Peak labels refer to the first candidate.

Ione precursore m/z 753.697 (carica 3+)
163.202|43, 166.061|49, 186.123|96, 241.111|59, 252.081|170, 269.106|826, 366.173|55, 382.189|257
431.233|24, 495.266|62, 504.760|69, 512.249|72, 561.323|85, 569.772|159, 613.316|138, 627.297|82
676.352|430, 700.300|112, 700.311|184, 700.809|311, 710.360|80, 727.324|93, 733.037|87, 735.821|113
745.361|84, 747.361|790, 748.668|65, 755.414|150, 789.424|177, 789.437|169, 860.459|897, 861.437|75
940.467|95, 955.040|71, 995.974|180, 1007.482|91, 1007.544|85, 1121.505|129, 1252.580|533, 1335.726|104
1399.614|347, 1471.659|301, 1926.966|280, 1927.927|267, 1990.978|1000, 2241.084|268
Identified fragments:
561.323: y5
676.352: y6
789.437: y7
1990.978: y17
269.106: b2
382.189: b3
747.361: b6
569.772: b9(2+)
1252.580: b10
1399.614: b11
700.311: b11(2+)
735.821: b12(2+)
727.324: b12-17(2+)
241.111: a2
700.809: b11(2+) iso1
Best hit: MHLIDHIYDNM[Oxidation]AIDEATIK
Match confidence: very high
Also possible: nothing close
PTMs: oxidation on M11; Formula: C98H155N25O32S2; Intensity explained: 55%; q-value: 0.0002; Order taken from the database: M1-H2, I4-H6, I7-D9, E15-K19

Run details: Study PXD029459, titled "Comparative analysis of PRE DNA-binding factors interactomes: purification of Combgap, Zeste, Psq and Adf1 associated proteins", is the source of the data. Origin (species): Drosophila melanogaster. Conditions of this sample: strain: S2 cells; material: nuclear extract; extract: immunoprecipitation eluate. The sample was digested using trypsin. Instrument used: Orbitrap Fusion Lumos.